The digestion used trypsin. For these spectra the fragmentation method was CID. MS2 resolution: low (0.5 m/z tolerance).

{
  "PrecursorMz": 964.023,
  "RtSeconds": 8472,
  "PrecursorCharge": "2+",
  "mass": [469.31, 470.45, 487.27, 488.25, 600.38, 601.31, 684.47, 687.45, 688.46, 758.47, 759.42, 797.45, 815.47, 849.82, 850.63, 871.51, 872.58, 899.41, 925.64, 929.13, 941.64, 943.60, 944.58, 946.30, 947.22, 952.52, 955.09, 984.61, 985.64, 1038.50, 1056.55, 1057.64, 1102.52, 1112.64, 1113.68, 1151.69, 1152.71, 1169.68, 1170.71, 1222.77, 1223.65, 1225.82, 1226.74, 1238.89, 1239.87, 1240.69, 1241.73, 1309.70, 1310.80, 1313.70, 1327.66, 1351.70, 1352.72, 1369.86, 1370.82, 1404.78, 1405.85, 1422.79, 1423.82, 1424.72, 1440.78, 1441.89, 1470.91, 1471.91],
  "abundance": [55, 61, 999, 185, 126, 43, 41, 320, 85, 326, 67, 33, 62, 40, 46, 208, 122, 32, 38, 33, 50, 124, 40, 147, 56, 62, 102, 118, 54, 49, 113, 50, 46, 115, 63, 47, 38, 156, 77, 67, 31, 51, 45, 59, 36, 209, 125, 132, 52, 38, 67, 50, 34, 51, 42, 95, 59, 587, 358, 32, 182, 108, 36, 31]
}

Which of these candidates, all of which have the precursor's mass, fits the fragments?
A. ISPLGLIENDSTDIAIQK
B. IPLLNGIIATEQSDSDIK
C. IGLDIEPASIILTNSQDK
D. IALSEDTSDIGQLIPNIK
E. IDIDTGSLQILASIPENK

E
Count the b and y ions that match: 4 for A, 1 for B, 0 for C, 3 for D and 18 for E.

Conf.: 99%
Fragment assignments: 469.31 y4-H2O; 487.27 y4; 488.25 y4 13C; 600.38 y5; 601.31 y5 13C; 684.47 b7-H2O; 687.45 y6; 688.46 y6 13C; 758.47 y7; 759.42 y7 13C; 797.45 b8-H2O; 815.47 b8; 871.51 y8; 872.58 y8 13C; 943.60 b9; 944.58 b9 13C; 955.09 parent-H2O²⁺; 984.61 y9; 985.64 y9 13C; 1038.50 b10-H2O; 1056.55 b10; 1057.64 b10 13C; 1112.64 y10; 1113.68 y10 13C; 1151.69 b11-H2O; 1169.68 b11; 1170.71 b11 13C; 1222.77 b12-H2O; 1225.82 y11; 1226.74 y11 13C; 1240.69 b12; 1241.73 b12 13C; 1309.70 b13-H2O; 1327.66 b13; 1351.70 y13-H2O; 1369.86 y13; 1370.82 y13 13C; 1422.79 b14-H2O; 1423.82 b14-H2O 13C; 1440.78 b14; 1441.89 b14 13C; 1470.91 y14; 1471.91 y14 13C